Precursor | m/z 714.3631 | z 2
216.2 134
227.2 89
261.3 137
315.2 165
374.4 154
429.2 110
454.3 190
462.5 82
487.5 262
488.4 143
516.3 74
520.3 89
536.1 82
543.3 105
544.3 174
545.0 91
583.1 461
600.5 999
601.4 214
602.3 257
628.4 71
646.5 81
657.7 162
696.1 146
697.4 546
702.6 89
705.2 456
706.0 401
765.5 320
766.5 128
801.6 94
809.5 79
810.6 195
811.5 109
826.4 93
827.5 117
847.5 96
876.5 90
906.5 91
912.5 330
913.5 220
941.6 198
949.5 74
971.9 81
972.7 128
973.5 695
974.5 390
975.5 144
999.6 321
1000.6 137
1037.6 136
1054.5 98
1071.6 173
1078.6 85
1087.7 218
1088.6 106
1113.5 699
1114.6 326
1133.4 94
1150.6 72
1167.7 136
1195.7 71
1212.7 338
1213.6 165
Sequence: TNVNSFYDLLNK
Assignment confidence: secure
Chemical formula: C64H98N16O21; Monoisotopic mass: 1426.7092 Da; Mass error: +1.7 ppm; Explained intensity: 44%; Cleavages seen: 9 of 11; Precursor neutral mass: 1426.712 Da; Order not shown by the fragments: T1-N2, N11-K12
Peaks accounted for: 216.2 b2, 261.3 y2, 315.2 b3, 374.4 y3 or y6-H2O(2+), 429.2 b4, 487.5 y4, 516.3 b5, 602.3 y5, 705.2 p-H2O(2+), 765.5 y6, 766.5 y6 isotope, 809.5 b7-NH3, 826.4 b7, 912.5 y7, 913.5 y7 isotope, 941.6 b8, 999.6 y8, 1000.6 y8 isotope, 1037.6 b9-NH3, 1054.5 b9, 1113.5 y9, 1114.6 y9 isotope, 1150.6 b10-NH3, 1167.7 b10, 1195.7 y10-NH3, 1212.7 y10, 1213.6 y10 isotope

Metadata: Organisms in this study: Bathymodiolus thermophilus and Bathymodiolus azoricus. Sample details: material: gill tissue. The digestion used trypsin. The fragment scans are low resolution (about ±0.5 m/z).